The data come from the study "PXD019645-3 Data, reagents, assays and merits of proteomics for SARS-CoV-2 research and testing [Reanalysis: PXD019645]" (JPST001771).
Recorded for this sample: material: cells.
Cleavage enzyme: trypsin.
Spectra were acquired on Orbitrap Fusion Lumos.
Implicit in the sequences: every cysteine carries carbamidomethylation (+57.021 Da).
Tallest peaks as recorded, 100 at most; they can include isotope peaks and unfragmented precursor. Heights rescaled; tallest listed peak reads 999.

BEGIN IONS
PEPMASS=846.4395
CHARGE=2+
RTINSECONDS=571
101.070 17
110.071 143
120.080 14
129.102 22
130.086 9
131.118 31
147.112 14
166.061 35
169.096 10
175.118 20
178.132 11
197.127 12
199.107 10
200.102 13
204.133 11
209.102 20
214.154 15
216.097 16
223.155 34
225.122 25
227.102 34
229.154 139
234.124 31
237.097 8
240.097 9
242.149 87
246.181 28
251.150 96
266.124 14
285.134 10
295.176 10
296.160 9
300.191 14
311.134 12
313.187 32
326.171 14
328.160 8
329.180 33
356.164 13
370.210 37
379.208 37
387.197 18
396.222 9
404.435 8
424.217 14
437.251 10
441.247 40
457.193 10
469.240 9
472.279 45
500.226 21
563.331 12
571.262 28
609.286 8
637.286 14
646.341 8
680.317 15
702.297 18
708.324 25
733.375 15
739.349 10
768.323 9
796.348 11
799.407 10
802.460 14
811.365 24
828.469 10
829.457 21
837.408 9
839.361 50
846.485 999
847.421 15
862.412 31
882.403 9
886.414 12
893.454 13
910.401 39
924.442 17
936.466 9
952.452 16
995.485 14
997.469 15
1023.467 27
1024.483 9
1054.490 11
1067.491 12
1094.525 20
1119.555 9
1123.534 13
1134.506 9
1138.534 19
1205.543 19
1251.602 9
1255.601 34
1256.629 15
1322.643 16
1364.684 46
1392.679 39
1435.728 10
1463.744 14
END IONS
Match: LQQAIAMHSQFHAPL [99%]
Modified residues: none | Monoisotopic mass: 1690.8613 Da | Mass error: +1.8 ppm | Intensity explained: 26% | Cleavages seen: 10 of 14 | Neutral mass: 1690.864 Da | Order taken from the database: L1-Q2, S9-F11, P14-L15
Peak labels:
ion	m/z
Q immonium	101.070
H immonium	110.071
F immonium	120.080
a2	214.154
b2-NH3	225.122
y2	229.154
b2	242.149
y3	300.191
int(QAI)	313.187
int(QQA)	328.160
b3	370.210
b4-NH3	424.217
y4	437.251
b4	441.247
int(HSQF)	500.226
y7	799.407
b8	893.454
y8	936.466
y9	1067.491
y10	1138.534
b11	1255.601
y12	1322.643
a12	1364.684
b12	1392.679
a13	1435.728
b13	1463.744